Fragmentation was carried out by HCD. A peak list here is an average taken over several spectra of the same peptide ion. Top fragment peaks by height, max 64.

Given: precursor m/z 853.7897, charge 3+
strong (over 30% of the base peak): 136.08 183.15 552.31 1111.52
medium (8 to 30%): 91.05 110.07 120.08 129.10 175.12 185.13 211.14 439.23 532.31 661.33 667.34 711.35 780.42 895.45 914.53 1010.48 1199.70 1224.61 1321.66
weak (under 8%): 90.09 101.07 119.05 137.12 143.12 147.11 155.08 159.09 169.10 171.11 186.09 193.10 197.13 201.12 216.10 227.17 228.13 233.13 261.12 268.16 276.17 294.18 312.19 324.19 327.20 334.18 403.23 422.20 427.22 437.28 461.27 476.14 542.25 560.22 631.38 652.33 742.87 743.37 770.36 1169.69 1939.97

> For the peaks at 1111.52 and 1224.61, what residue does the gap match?
Spacing 113.09 -> leucine or isoleucine (L/I), residue mass 113.08.

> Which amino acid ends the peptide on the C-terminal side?
It is arginine (R).

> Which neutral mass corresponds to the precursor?
The m/z less the proton mass (1.00728), all multiplied by 3, is 2558.347 Da.

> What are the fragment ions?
{"y1": 175.12, "y2": 276.17, "y3": 439.23, "y4": 552.31, "y5": 667.34, "y5++": 334.18, "y6": 780.42, "y7": 895.45, "y8": 1010.48, "y9": 1111.52, "y10": 1224.61, "y11": 1321.66, "y11++": 661.33, "y12++": 742.87, "y3-NH3": 422.20, "y11-H2O++": 652.33, "int. LG-CO": 143.12, "int. LG": 171.11, "int. PI-CO": 183.15, "int. QG": 186.09, "int. PI": 211.14, "int. VQ": 228.13, "int. YP-CO": 233.13, "int. YP": 261.12, "int. PIT-H2O": 294.18, "int. PIT": 312.19, "int. PITD": 427.22, "int. PITDD": 542.25, "immonium Q": 101.07, "immonium Y": 136.08, "y12++ iso1": 743.37}

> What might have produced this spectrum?
#1 AQGVQLTAK[Label:13C(6)15N(2)]LGYPITDDLDIYTR (confidence 99%)

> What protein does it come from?
Outer membrane protein A (ompA, P0A910), residues 95 to 117.